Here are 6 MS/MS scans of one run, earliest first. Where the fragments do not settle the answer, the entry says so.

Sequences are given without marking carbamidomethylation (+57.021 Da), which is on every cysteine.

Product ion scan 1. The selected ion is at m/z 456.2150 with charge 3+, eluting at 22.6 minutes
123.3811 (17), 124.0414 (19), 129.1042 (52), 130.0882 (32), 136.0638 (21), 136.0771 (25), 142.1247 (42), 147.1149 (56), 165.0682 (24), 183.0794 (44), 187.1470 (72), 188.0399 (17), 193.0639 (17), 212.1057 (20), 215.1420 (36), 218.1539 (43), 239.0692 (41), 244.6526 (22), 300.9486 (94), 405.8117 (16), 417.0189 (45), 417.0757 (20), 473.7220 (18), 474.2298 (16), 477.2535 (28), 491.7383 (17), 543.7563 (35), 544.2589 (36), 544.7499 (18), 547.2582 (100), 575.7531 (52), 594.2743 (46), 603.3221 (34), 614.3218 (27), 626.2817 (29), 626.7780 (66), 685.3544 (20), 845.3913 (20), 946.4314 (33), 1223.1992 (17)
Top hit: ITGM[Oxidation]TCAHCVAK as its M+2 isotope
Estimated confidence: 99%
Molecular formula: C54H93N17O18S3; Explained intensity: 50%; Bond coverage: 9 of 11; From protein: Copper chaperone CopZ (copZ, A0AAW9JUF5); Protein positions: 7-18; Protein's organism: Carnobacterium maltaromaticum
Labelled peaks: y1-18 = 129.1042, y1-17 = 130.0882, y1 = 147.1149, a2 = 187.1470, b2 = 215.1420, y2 = 218.1539, y8^2 = 473.7220, y4 = 477.2535, y10-64^2 = 543.7563, y10-64^2 isotope = 544.2589, y10^2 = 575.7531, y11-64^2 = 594.2743, y5 = 614.3218, y11^2 = 626.2817, y11^2 isotope = 626.7780, y6 = 685.3544, y7 = 845.3913, y8 = 946.4314

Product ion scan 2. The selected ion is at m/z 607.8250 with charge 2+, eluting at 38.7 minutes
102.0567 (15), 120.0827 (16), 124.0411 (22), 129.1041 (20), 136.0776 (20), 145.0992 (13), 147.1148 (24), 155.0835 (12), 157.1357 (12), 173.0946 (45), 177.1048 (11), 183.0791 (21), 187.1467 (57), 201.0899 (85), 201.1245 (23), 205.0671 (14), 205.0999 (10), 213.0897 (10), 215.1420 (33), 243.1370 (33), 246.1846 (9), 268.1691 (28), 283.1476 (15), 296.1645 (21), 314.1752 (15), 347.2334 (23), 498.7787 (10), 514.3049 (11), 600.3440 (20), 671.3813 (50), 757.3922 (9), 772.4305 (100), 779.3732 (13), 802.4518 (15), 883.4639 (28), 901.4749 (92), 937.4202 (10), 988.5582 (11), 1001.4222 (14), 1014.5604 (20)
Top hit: EAIETAD[Dehydrated]GVTVK
Estimated confidence: 85%
Other contenders: anything else, probability 15%
Molecular formula: C52H87N13O20; Explained intensity: 68%; Bond coverage: 8 of 11
Labelled peaks: a1 = 102.0567, y1-18 = 129.1041, y1 = 147.1148, a2 = 173.0946, b2-18 = 183.0791, b2 = 201.0899, internal-VT = 201.1245, internal-IE-28 = 215.1420, internal-IE = 243.1370, y2 = 246.1846, b3-18 = 296.1645, b3 = 314.1752, y3 = 347.2334, y10-18^2 = 498.7787, y6 = 600.3440, y7 = 671.3813, y8 = 772.4305, y9-18 = 883.4639, y9 = 901.4749, y10 = 1014.5604

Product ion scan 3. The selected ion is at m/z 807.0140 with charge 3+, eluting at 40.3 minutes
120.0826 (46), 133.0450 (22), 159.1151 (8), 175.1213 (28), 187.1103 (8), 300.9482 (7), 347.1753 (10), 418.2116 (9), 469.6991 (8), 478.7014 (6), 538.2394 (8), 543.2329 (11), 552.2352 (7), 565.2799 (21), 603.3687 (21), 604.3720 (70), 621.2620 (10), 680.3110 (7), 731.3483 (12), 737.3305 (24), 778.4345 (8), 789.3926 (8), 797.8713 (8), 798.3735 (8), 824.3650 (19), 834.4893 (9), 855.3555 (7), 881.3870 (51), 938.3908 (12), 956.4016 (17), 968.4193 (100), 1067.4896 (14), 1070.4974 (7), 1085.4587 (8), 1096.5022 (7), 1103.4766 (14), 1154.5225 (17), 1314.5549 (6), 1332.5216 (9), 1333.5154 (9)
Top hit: DGTVAHGGCTFCSVSGSGDFAGDR as its M+2 isotope
Estimated confidence: 99%
Molecular formula: C97H145N31O38S2; Explained intensity: 73%; Bond coverage: 14 of 23
Labelled peaks: immonium F = 120.0826, immonium C(cam) = 133.0450, internal-SV-28 = 159.1151, y1 = 175.1213, internal-SV = 187.1103, y3 = 347.1753, y4 = 418.2116, b10-18^2 = 469.6991, b10^2 = 478.7014, b11-18^2 = 543.2329, b11^2 = 552.2352, y5 = 565.2799, y6 = 680.3110, y7 = 737.3305, y8 = 824.3650, b9 = 855.3555, y9 = 881.3870, b10-18 = 938.3908, b10 = 956.4016, y10 = 968.4193, y11 = 1067.4896, b11-18 = 1085.4587, b11 = 1103.4766, y12 = 1154.5225, y13 = 1314.5549, b13-18 = 1332.5216, b13-18 isotope = 1333.5154

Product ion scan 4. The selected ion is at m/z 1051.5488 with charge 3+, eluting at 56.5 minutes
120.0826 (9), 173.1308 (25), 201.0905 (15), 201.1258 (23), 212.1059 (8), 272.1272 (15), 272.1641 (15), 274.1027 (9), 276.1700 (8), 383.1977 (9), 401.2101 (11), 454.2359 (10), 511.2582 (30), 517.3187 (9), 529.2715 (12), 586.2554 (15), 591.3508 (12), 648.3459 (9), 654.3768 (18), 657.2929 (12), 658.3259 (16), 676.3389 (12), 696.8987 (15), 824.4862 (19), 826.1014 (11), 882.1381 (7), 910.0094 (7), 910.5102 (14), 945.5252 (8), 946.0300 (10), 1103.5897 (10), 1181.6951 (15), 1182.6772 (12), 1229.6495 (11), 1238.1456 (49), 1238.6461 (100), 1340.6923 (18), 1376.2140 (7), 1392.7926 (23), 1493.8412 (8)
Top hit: SIAEAGFPTAGGSDAPVETPNPFLGIHAAVTR as its M+2 isotope
Estimated confidence: 90%
Molecular formula: C140H216N38O45; Explained intensity: 84%; Bond coverage: 15 of 31; From protein: Amidohydrolase (RAK27_16275, A0AAW9K6H0); Protein positions: 415-446; Protein's organism: Carnobacterium maltaromaticum
Labelled peaks: immonium F = 120.0826, a2 = 173.1308, internal-AE = 201.0905, b2 = 201.1258, internal-PN = 212.1059, internal-AEA = 272.1272, b3 = 272.1641, y2 = 276.1700, b4-18 = 383.1977, b4 = 401.2101, b5-18 = 454.2359, b6-18 = 511.2582, y5 = 517.3187, b6 = 529.2715, y11^2 = 591.3508, a7 = 648.3459, y6 = 654.3768, b7-18 = 658.3259, b7 = 676.3389, y13^2 = 696.8987, y8 = 824.4862, y17^2 = 910.0094, y17^2 isotope = 910.5102, y18^2 = 945.5252, y18^2 isotope = 946.0300, y22^2 = 1103.5897, y11 = 1181.6951, y25^2 = 1238.1456, y25^2 isotope = 1238.6461, y13 = 1392.7926, y14 = 1493.8412

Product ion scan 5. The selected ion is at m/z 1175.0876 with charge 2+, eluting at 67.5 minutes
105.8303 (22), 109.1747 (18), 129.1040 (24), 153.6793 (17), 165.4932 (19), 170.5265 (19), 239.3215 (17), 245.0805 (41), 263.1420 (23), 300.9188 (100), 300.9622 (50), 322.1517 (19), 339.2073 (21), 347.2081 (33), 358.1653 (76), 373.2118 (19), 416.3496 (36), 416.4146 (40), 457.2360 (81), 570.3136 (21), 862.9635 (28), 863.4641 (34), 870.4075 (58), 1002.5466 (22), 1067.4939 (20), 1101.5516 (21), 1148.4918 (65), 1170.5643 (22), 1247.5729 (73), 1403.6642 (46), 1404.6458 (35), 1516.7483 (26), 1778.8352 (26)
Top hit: DELVLFDLGVVYDGYTSDATR as its M+1 isotope
Estimated confidence: 99%
Molecular formula: C105H158N24O37; Explained intensity: 47%; Bond coverage: 10 of 20; From protein: Xaa-Pro peptidase family protein (RAK27_06800, A0AAW9K7V1); Protein positions: 218-238; Protein's organism: Carnobacterium maltaromaticum
Labelled peaks: b2 = 245.0805, internal-VY = 263.1420, y3 = 347.2081, b3 = 358.1653, b4 = 457.2360, y8 = 870.4075, y10 = 1148.4918, y11 = 1247.5729, y13 = 1403.6642, y14 = 1516.7483, y16 = 1778.8352

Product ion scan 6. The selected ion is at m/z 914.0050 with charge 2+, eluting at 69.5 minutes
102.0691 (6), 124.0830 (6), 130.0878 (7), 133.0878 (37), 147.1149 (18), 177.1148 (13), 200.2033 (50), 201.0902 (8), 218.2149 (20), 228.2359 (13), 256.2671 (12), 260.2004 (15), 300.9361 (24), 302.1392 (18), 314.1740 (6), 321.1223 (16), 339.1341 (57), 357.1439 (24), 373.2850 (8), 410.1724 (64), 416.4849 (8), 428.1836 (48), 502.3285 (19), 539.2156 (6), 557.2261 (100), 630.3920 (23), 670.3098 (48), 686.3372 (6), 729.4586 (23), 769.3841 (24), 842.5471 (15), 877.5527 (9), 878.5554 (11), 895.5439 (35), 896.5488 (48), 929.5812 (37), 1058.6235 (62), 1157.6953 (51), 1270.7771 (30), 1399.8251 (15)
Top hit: GN[Ammonia-loss]TTAELVESLVQEIIK
Estimated confidence: 70%
Other contenders: anything else, probability 30%
Labelled peaks: y1-17 = 130.0878, y1 = 147.1149, internal-AE = 201.0902, y2 = 260.2004, internal-TAE = 302.1392, internal-AEL = 314.1740, b4-18 = 339.1341, b4 = 357.1439, y3 = 373.2850, b5-18 = 410.1724, b5 = 428.1836, y4 = 502.3285, b6-18 = 539.2156, b6 = 557.2261, y5 = 630.3920, b7 = 670.3098, y6 = 729.4586, b8 = 769.3841, y7 = 842.5471, y8 = 929.5812, y9 = 1058.6235, y10 = 1157.6953, y11 = 1270.7771, y12 = 1399.8251

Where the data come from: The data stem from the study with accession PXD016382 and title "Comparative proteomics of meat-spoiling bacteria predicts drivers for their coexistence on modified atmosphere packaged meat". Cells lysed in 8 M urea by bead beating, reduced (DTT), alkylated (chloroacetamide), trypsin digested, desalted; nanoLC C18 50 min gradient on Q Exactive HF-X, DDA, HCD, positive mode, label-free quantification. Cleavage enzyme: trypsin. The peptide ions were fragmented by HCD; the mass spectrometer was Q Exactive HF-X.